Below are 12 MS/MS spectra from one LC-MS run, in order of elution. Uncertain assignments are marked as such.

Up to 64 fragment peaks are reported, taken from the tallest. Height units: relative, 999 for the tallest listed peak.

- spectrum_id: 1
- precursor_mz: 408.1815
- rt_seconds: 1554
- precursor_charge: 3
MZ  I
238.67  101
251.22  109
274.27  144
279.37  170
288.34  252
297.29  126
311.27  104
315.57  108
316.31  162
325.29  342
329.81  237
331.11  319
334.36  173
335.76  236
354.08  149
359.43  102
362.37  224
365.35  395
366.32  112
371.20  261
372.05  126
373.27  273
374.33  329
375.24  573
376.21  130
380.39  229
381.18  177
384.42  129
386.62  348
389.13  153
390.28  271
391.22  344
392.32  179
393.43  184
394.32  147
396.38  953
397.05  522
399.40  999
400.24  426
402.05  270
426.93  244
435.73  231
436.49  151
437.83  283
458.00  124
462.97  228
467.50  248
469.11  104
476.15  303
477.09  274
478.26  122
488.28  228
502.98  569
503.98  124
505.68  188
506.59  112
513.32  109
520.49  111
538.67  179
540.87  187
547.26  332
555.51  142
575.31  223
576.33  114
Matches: no confident match

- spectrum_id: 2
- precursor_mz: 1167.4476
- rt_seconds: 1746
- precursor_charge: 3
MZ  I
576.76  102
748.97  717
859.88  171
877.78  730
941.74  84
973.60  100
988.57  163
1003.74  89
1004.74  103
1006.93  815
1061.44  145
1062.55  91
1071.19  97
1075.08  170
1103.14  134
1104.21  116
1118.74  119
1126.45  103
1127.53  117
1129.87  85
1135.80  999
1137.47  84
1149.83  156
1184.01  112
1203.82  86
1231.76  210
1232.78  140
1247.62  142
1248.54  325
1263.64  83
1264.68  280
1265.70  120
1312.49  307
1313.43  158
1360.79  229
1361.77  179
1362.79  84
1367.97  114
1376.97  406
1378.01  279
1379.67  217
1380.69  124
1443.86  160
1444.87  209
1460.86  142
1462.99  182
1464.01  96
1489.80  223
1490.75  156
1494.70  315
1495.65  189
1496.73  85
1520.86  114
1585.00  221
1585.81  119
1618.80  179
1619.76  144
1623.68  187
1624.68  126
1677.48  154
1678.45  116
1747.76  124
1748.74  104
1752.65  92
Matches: {"NLKTEEEEEEEEEEEEDDEEEEGDDEGQK isolated at M+1": 0.45, "N(deam)LKTEEEEEEEEEEEEDDEEEEGDDEGQK": 0.35}
Interpreted peaks (first sequence): 1264.68 is y11+ | 1379.67 is y12+ | 1494.70 is y13+ | 1623.68 is y14+ | 1752.65 is y15+ | 941.74 is y16++ | 973.60 is b8+ | 1231.76 is b10+ | 1360.79 is b11+ | 1489.80 is b12+ | 1618.80 is b13+ | 1747.76 is b14+ | 1003.74 is b16++ | 1118.74 is b18++ | 1376.97 is b22++ | 1462.99 is b24++ | 1585.00 is b26++ | 1677.48 is b28++ | 988.57 is y9-H2O+ | 1247.62 is b20++ or y11-NH3+ | 1232.78 is b10+ 13C | 1265.70 is y11+ 13C | 1361.77 is b11+ 13C | 1380.69 is y12+ 13C | 1490.75 is b12+ 13C | 1495.65 is y13+ 13C | 1619.76 is b13+ 13C | 1624.68 is y14+ 13C | 1748.74 is b14+ 13C

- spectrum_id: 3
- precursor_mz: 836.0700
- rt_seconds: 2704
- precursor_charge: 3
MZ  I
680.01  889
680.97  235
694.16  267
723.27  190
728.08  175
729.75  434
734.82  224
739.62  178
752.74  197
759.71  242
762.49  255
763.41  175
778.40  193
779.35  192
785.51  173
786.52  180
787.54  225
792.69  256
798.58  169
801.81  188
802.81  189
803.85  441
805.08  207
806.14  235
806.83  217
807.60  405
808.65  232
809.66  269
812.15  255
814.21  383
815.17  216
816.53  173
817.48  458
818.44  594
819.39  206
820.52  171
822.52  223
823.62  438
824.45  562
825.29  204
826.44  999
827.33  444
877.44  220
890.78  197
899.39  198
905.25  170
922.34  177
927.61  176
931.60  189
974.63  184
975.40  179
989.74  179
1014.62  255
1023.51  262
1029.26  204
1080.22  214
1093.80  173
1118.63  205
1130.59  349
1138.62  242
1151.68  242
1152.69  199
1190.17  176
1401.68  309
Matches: {"KTQTVCNFTDGALVQHQEWDGK isolated at M+1": 0.45}
Interpreted peaks: 762.49 is y6+ | 899.39 is y7+ | 792.69 is y14++ | 974.63 is y17++ | 1023.51 is b9+ | 803.85 is b15++ | 729.75 is b19+++ | 1151.68 is b20++ | 1138.62 is b10+ or y20++

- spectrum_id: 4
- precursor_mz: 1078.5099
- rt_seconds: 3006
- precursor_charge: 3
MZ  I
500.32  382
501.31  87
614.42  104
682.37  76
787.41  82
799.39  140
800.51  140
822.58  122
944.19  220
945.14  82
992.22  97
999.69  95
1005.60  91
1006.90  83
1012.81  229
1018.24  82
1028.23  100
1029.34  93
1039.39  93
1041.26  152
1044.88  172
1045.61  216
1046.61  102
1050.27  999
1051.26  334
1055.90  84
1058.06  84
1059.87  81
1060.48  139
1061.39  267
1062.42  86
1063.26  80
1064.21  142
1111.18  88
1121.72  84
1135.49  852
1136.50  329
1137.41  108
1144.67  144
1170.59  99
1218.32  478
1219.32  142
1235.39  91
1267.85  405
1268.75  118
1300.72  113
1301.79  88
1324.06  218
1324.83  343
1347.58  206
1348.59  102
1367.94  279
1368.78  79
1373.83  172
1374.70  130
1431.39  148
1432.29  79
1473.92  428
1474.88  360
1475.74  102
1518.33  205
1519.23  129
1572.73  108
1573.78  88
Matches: {"TPSSDVLVFDYTKHPAKPDPSGEC[+47.9847]NPDLR": 0.40}
Interpreted peaks: 500.32 is y4+ | 614.42 is y5+ | 1135.49 is y10+ | 1347.58 is y12+ | 822.58 is y15++ | 1005.60 is y18++ | 1144.67 is y20++ | 1218.32 is y21++ | 1267.85 is y22++ | 1324.06 is y23++ | 1373.83 is y24++ | 1431.39 is y25++ | 1518.33 is y27++ | 1012.81 is y27+++ | 799.39 is b8+ | 1061.39 is b10+ | 944.19 is b17++ | 1050.27 is b19++ | 1170.59 is b22++ | 1235.39 is b23++ | 1367.94 is b25++ | 1473.92 is b27++ | 682.37 is b7-H2O+ | 1041.26 is b19-H2O++ | 501.31 is y4+ 13C | 1062.42 is b10+ 13C | 1136.50 is y10+ 13C | 1348.59 is y12+ 13C

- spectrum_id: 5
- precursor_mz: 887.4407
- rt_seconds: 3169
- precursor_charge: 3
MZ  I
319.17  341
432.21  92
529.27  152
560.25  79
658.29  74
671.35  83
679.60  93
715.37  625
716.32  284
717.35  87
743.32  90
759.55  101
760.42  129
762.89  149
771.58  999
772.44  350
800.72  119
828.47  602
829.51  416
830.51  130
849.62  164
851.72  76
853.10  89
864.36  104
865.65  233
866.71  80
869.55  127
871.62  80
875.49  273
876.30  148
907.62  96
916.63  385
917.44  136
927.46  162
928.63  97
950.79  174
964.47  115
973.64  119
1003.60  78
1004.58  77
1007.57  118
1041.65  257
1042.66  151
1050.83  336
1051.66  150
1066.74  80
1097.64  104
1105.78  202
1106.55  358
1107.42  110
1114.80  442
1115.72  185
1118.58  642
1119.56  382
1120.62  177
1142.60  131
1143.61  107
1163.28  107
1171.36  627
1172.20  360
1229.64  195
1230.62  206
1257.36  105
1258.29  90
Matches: {"ITDSEASKPKDGQDAIAQSPEKESK isolated at M+1": 0.35}
Interpreted peaks: 1003.60 is y9+ | 849.62 is y24+++ | 1229.64 is b12+ | 679.60 is b13++ | 864.36 is b17++ | 1257.36 is b24++

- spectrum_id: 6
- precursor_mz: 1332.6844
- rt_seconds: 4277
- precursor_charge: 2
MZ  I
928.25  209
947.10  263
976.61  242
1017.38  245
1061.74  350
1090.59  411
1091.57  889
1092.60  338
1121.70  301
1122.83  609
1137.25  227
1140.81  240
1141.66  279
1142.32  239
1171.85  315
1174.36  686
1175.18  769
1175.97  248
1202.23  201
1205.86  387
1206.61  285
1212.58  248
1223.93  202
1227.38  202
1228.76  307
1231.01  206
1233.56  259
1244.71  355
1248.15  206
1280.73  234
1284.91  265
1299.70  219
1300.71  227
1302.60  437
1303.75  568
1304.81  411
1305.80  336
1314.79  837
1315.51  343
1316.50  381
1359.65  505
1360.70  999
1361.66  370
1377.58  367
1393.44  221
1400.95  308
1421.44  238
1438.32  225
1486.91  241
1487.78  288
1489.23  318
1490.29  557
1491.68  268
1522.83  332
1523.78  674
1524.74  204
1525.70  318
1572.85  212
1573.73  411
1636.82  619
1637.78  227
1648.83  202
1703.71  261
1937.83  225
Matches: {"SLVIELDKELYGPDNHLVEWHR isolated at M+2": 0.65, "SLVIELDKELYGPDN(deam)HLVEWHR isolated at M+1": 0.25}
Source protein: SWI/SNF-related matrix-associated actin-dependent regulator of chromatin subfamily D member 2 (SMARCD2, Q92925)
Position in protein: 255-276
Interpreted peaks (first sequence): 976.61 is y7+ | 1090.59 is y8+ | 1302.60 is y10+ | 1359.65 is y11+ | 1522.83 is y12+ | 947.10 is y15++ | 1140.81 is b10+ | 1303.75 is b11+ | 1360.70 is b12+ | 1572.85 is b14+ | 1304.81 is b11+ 13C | 1361.66 is b12+ 13C

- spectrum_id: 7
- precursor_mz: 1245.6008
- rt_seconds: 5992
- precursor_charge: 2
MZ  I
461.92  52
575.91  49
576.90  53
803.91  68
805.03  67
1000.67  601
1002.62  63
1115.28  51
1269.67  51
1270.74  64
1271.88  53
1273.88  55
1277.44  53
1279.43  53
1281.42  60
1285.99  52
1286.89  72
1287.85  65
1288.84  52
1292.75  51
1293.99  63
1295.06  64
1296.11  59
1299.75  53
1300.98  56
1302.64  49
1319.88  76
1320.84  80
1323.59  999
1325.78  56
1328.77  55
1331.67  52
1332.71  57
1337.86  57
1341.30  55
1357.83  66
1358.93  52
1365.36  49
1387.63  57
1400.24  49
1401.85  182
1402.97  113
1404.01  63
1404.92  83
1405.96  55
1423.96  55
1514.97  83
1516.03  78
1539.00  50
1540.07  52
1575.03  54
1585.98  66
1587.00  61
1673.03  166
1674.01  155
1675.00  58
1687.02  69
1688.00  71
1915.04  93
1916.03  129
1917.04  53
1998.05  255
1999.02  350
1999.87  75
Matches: {"DNYVPEVSALDQEIIEVDPDTK isolated at M+1": 0.45, "DN(deam)YVPEVSALDQEIIEVDPDTK": 0.25}
Interpreted peaks (first sequence): 1286.89 is y11+ | 1401.85 is y12+ | 1514.97 is y13+ | 1585.98 is y14+ | 1673.03 is y15+ | 1998.05 is y18+ | 1331.67 is b12+ | 1687.02 is b15+ | 1915.04 is b17+ | 1287.85 is y11+ 13C | 1402.97 is y12+ 13C | 1516.03 is y13+ 13C | 1587.00 is y14+ 13C | 1674.01 is y15+ 13C | 1688.00 is b15+ 13C | 1916.03 is b17+ 13C | 1999.02 is y18+ 13C

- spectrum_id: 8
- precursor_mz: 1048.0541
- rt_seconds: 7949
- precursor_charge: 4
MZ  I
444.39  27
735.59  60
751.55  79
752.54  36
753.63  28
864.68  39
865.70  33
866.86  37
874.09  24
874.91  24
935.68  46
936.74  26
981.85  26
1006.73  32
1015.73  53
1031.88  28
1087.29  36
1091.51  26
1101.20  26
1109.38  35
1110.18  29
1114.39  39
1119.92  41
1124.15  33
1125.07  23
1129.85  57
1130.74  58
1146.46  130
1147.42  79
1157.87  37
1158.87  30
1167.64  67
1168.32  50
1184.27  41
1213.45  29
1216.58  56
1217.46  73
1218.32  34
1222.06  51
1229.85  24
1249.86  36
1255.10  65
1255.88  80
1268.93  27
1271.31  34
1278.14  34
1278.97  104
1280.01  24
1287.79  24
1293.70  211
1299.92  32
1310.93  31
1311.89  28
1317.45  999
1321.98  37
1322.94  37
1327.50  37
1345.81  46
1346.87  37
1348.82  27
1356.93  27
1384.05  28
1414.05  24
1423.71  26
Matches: {"AVAALLTIPEAEKSPLMSEFQSQISSNPELAAIFESIQK isolated at M+1": 0.85}
Molecular formula: C187H303N45O61S
Explained intensity: 13%
Cleavages seen: 7 of 38
Source protein: Cullin-associated NEDD8-dissociated protein 1 (CAND1, Q86VP6)
Position in protein: 1179-1217
Interpreted peaks: 751.55 is y6+ | 864.68 is y7+ | 935.68 is y8+ | 1006.73 is y9+ | 1345.81 is y12+ | 1157.87 is b22++ | 1321.98 is b25++ | 735.59 is b8-H2O+ | 752.54 is y6+ 13C | 936.74 is y8+ 13C | 1346.87 is y12+ 13C

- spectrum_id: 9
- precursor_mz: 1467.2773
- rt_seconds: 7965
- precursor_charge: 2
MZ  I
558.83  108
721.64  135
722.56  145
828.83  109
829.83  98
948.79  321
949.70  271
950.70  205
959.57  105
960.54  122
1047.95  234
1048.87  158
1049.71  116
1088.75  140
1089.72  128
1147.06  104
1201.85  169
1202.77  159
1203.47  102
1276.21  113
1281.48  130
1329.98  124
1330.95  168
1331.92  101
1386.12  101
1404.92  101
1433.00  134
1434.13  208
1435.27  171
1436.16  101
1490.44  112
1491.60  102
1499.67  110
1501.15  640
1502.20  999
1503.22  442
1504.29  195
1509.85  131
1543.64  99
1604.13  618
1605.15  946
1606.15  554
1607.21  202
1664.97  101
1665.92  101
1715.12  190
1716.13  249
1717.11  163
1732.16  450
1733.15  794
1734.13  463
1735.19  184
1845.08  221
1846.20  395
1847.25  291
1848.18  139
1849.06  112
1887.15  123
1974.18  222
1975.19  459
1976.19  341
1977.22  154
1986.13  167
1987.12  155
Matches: {"LMEPIYLVEIQCPEQ[+0.9840]VVGGIYGVLNR": 0.60, "LMEPIYLVEIQCPEQVVGGIYGVLNR isolated at M+1": 0.25, "LMEPIYLVEIQ[+0.9840]CPEQVVGGIYGVLNR": 0.05}
Source protein: Elongation factor 2 (EEF2, P13639)
Position in protein: 740-765
Interpreted peaks (first sequence): 558.83 is y5+ | 721.64 is y6+ | 948.79 is y9+ | 1047.95 is y10+ | 1147.06 is y11+ | 1404.92 is y13+ | 1502.20 is y14+ | 1605.15 is y15+ | 1733.15 is y16+ | 1846.20 is y17+ | 1975.19 is y18+ | 959.57 is b8+ | 1088.75 is b9+ | 1201.85 is b10+ | 1329.98 is b11+ | 1433.00 is b12+ | 1887.15 is b16+ | 1986.13 is b17+ | 1715.12 is y16-H2O+ | 1716.13 is y16-NH3+ | 1048.87 is y10+ 13C | 1202.77 is b10+ 13C | 1503.22 is y14+ 13C | 1606.15 is y15+ 13C | 1717.11 is y16-NH3+ 13C | 1734.13 is y16+ 13C | 1847.25 is y17+ 13C | 1976.19 is y18+ 13C | 1987.12 is b17+ 13C

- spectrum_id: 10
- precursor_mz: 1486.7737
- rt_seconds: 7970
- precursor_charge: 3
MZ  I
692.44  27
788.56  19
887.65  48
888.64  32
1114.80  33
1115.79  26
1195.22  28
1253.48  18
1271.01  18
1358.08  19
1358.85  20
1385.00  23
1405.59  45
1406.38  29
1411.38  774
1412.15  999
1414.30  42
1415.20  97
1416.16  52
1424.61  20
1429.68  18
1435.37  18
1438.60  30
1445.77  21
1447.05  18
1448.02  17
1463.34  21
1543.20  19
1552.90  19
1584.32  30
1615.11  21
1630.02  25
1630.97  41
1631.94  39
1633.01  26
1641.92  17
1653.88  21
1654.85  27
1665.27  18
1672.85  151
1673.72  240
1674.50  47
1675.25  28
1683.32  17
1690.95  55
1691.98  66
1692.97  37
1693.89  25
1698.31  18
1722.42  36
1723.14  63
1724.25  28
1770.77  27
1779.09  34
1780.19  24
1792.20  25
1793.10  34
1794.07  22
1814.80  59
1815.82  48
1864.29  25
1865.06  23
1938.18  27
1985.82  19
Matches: {"NIPPYFVALVPQEEELDDQKIQ(deam)VTPPGFQLVFLPFADDK": 0.20, "NIPPYFVALVPQEEELDDQ(deam)KIQVTPPGFQLVFLPFADDK": 0.15, "NIPPYFVALVPQEEELDDQKIQVTPPGFQ(deam)LVFLPFADDK": 0.15, "NIPPYFVALVPQ(deam)EEELDDQKIQVTPPGFQLVFLPFADDK": 0.05}
Interpreted peaks (first sequence): 692.44 is y6+ | 1690.95 is y15+ | 1195.22 is y21++ | 1722.42 is y30++ | 1779.09 is y31++ | 1864.29 is y33++ | 1411.38 is y37+++ | 1114.80 is b10+ | 1385.00 is b24++ | 1673.72 is y15-NH3+ | 1672.85 is y29++ or y15-H2O+ | 1115.79 is b10+ 13C | 1691.98 is y15+ 13C

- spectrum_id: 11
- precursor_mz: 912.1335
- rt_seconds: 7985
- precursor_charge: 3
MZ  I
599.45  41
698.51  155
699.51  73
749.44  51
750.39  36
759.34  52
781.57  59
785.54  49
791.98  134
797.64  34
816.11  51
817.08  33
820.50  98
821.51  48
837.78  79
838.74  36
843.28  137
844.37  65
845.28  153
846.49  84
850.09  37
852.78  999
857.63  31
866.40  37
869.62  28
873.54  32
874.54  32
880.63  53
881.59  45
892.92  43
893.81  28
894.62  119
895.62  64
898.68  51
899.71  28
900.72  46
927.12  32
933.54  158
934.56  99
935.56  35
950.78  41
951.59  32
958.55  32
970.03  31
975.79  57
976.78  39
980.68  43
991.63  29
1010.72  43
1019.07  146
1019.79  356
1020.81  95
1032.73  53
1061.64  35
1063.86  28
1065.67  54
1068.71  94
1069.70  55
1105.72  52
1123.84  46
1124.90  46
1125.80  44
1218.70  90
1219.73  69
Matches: {"GLEWLVSLYNNNLN(deam)GILADEMGLGK": 0.55, "GLEWLVSLYNN(deam)NLNGILADEMGLGK": 0.05, "GLEWLVSLYNNN(deam)LNGILADEMGLGK": 0.05, "GLEWLVSLYN(deam)NNLNGILADEMGLGK": 0.05}
Interpreted peaks (first sequence): 749.44 is y7+ | 820.50 is y8+ | 933.54 is y9+ | 1218.70 is y12+ | 1019.07 is y19++ | 1068.71 is y20++ | 599.45 is b5+ | 698.51 is b6+ | 785.54 is b7+ | 898.68 is b8+ | 1061.64 is b9+ | 845.28 is b15++ | 699.51 is b6+ 13C | 821.51 is y8+ 13C | 899.71 is b8+ 13C | 934.56 is y9+ 13C | 1219.73 is y12+ 13C

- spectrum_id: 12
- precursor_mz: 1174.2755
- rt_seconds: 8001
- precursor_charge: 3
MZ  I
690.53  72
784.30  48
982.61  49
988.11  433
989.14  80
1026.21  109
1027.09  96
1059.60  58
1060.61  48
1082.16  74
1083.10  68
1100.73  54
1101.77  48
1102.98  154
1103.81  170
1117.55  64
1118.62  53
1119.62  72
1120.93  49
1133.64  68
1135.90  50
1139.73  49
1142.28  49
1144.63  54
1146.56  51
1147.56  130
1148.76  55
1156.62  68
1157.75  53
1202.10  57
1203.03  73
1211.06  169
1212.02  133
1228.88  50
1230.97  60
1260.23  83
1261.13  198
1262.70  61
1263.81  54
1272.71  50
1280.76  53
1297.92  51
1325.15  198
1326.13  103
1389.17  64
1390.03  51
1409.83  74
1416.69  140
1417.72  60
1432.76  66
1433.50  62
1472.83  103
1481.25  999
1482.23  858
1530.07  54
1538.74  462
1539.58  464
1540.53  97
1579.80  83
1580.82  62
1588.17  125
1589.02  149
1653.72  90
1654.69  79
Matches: {"TLMVDPSQEVQ(deam)ENYNFLLQLQEELLKELR": 0.30, "TLMVDPSQEVQEN(deam)YNFLLQLQEELLKELR": 0.20, "TLMVDPSQEVQENYN(deam)FLLQLQEELLKELR": 0.10, "TLMVDPSQ(deam)EVQENYNFLLQLQEELLKELR": 0.10}
Interpreted peaks (first sequence): 1082.16 is y17++ | 1146.56 is y18++ | 1211.06 is y19++ | 1261.13 is y20++ | 1325.15 is y21++ | 1389.17 is y22++ | 1481.25 is y24++ | 988.11 is y24+++ | 1538.74 is y25++ | 1026.21 is y25+++ | 1588.17 is y26++ | 1653.72 is y27++ | 1102.98 is y27+++ | 1139.73 is y9-H2O+ | 1472.83 is b13+ or y24-NH3++ | 1579.80 is y26-NH3++ or y26-H2O++

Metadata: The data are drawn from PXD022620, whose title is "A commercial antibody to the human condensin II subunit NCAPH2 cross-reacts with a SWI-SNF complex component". The sample material stems from Homo sapiens. The sample: extract: on-bead tryptic digest of immunoprecipitate; method: Orbitrap Fusion Lumos, 50 cm C18 column. Proteolysis was carried out with trypsin. Spectra were acquired by CID fragmentation. Low-resolution MS/MS; allow 0.5 m/z on fragment masses.